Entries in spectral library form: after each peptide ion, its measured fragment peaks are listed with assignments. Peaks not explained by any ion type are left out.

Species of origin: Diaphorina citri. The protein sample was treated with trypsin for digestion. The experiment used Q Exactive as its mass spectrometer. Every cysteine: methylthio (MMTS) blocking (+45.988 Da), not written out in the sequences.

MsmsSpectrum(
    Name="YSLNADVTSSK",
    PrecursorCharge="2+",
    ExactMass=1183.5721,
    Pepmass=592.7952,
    peak_list=[(84.081, 6.9, "imm K-17"), (86.097, 62.1, "imm L/I"), (87.056, 6.0, "imm N"), (129.102, 10.4, "y1-18"), (136.076, 100.0, "imm Y"), (147.113, 12.4, "y1"), (173.129, 7.2, "internal SL-28"), (201.124, 9.0, "internal SL"), (223.108, 35.6, "a2"), (228.134, 10.0, "internal LN"), (233.092, 10.2, "b2-18"), (234.146, 6.7, "y2"), (251.103, 19.3, "b2"), (321.178, 7.7, "y3"), (422.225, 16.3, "y4"), (503.283, 5.8, "y5-18"), (521.293, 12.8, "y5"), (636.316, 10.9, "y6"), (707.355, 11.5, "y7"), (821.403, 21.1, "y8"), (934.476, 13.2, "y9"), (1021.505, 9.8, "y10")]
)
Confidence in the match: firm, 99%

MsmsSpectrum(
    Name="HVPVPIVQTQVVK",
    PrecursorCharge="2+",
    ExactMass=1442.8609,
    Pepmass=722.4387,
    peak_list=[(110.071, 38.8, "imm H"), (129.102, 23.1, "y1-18"), (130.086, 2.8, "y1-17"), (147.113, 4.5, "y1"), (169.133, 7.4, "internal VP-28"), (197.128, 5.7, "internal VP"), (209.140, 100.0, "a2"), (237.134, 78.9, "b2"), (294.181, 2.7, "internal PVP"), (574.357, 2.7, "y5"), (702.413, 2.9, "y6"), (801.484, 4.2, "y7"), (1011.616, 13.7, "y9"), (1207.738, 45.7, "y11")]
)
Confidence in the match: firm, 99%

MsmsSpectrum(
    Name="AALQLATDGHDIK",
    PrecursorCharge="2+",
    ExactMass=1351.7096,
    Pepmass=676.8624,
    peak_list=[(101.071, 29.9, "imm Q"), (110.072, 21.5, "imm H"), (115.087, 26.8, "a2"), (129.102, 52.0, "y1-18"), (130.087, 17.0, "y1-17"), (143.081, 28.6, "b2"), (147.113, 42.0, "y1"), (157.134, 12.8, "internal AL-28"), (185.128, 13.6, "internal AL"), (214.155, 13.4, "internal LQ-28"), (242.149, 100.0, "internal LQ"), (242.185, 9.2, "y2-18"), (253.092, 8.0, "internal HD"), (256.165, 51.1, "b3"), (260.195, 37.3, "y2"), (310.113, 11.4, "internal DGH"), (313.187, 25.2, "internal ALQ"), (355.234, 7.9, "internal LQL"), (367.195, 17.2, "b4-17"), (375.226, 9.7, "y3"), (384.224, 31.1, "b4"), (497.302, 8.7, "b5"), (540.274, 10.0, "y10-18^2+"), (540.775, 34.1, "y10-17^2+"), (549.281, 8.4, "y10^2+"), (569.302, 32.2, "y5"), (684.329, 14.6, "y6"), (767.396, 7.3, "b8-17"), (785.385, 40.1, "y7"), (838.393, 9.1, "y8-18"), (856.413, 89.7, "y8"), (952.475, 9.9, "y9-17"), (969.501, 60.7, "y9"), (1080.532, 20.4, "y10-17"), (1097.558, 13.4, "y10")]
)
Confidence in the match: firm, 99%

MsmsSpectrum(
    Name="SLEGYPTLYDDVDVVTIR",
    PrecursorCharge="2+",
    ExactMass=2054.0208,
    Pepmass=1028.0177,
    peak_list=[(173.128, 81.7, "a2"), (175.119, 30.6, "y1"), (201.123, 61.0, "b2"), (294.180, 16.1, "internal PTL-18"), (300.155, 8.4, "internal LEG"), (312.155, 14.3, "b3-18"), (312.192, 12.5, "internal PTL"), (330.167, 13.8, "b3"), (350.135, 9.3, "internal EGY"), (369.177, 30.7, "b4-18"), (387.189, 45.1, "b4"), (389.251, 23.2, "y3"), (488.320, 20.8, "y4"), (522.256, 48.2, "a5"), (532.240, 16.0, "b5-18"), (550.248, 12.2, "b5"), (587.388, 50.5, "y5"), (590.284, 10.0, "internal PTLYD"), (702.414, 20.2, "y6"), (753.396, 16.8, "y13^2+"), (801.490, 24.9, "y7"), (802.489, 25.0, "y7 iso1"), (916.508, 30.7, "y8"), (1031.534, 36.1, "y9"), (1194.599, 62.3, "y10"), (1307.681, 15.7, "y11"), (1488.772, 16.9, "y13-17"), (1505.774, 100.0, "y13")]
)
Confidence in the match: firm, 99%